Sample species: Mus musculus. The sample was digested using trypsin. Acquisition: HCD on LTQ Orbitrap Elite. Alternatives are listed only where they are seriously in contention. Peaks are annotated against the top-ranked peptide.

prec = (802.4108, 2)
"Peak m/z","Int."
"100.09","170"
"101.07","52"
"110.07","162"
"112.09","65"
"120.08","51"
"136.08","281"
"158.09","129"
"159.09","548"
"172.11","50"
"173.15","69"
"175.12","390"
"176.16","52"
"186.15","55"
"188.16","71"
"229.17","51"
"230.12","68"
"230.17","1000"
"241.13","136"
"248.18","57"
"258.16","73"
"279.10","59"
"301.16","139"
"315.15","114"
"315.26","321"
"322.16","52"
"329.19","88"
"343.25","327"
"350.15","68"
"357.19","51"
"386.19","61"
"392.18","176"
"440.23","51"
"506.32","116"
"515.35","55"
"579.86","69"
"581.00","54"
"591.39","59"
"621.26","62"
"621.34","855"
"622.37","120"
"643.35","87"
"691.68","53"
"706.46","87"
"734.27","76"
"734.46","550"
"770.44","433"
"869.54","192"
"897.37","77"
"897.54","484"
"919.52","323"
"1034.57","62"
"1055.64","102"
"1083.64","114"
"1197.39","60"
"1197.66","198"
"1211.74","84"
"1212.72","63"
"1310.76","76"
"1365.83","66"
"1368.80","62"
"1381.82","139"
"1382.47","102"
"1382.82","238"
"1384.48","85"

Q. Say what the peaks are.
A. {"y1": 175.12, "b1": 343.25, "b2": 506.32, "b3": 621.34, "y1-17": 158.09, "y2-64": 258.16, "y3-64": 329.19, "a1": 315.26, "internal-WQA": 386.19, "internal-YDL": 392.18, "imm(Q)": 101.07, "imm(R-17)": 112.09, "imm(Y)": 136.08, "imm(W)": 159.09, "tag ion": 230.17}

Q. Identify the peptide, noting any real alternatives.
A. (tmt)-LYDLYWQAM(ox)R, high, 99%

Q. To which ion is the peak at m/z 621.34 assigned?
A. The peak at m/z 621.34 is b3: the first 3 residues (LYD), charge 1+.